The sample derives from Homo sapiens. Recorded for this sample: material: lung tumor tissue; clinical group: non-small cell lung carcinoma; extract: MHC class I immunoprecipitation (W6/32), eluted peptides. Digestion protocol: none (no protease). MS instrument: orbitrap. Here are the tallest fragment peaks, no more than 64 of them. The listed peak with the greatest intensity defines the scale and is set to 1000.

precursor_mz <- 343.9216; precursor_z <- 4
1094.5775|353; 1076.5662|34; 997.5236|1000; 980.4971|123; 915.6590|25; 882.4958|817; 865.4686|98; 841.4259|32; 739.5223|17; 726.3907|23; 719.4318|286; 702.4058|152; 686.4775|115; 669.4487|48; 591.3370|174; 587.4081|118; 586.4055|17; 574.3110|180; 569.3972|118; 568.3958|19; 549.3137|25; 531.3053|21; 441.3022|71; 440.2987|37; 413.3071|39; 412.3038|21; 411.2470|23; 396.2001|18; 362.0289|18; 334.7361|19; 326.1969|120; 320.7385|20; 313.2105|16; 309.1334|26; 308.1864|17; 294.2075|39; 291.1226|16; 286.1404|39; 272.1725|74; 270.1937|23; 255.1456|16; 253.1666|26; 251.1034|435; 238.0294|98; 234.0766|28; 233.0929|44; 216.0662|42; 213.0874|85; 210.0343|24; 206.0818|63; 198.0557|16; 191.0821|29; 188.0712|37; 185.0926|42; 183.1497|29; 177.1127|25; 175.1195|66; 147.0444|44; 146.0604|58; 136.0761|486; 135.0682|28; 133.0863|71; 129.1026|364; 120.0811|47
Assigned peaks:
136.0761,immonium Y
175.1195,y1
185.0926,int. PD-CO
213.0874,int. PD
251.1034,a2
255.1456,y2-NH3
272.1725,y2
411.2470,y3-NH3
574.3110,y4-NH3
591.3370,y4
702.4058,y5-NH3
719.4318,y5
865.4686,y6-NH3
882.4958,y6
980.4971,y7-NH3
997.5236,y7
1076.5662,y8-H2O
1094.5775,y8
Putative IDs: {"DYPDYKYRPR": "confident, 99%"}
Modified residues: none | Chemical formula: C63H89N17O18 | Precursor mass error: +0.1 ppm | Residues the ladder does not order: D1-Y2, Y7-R8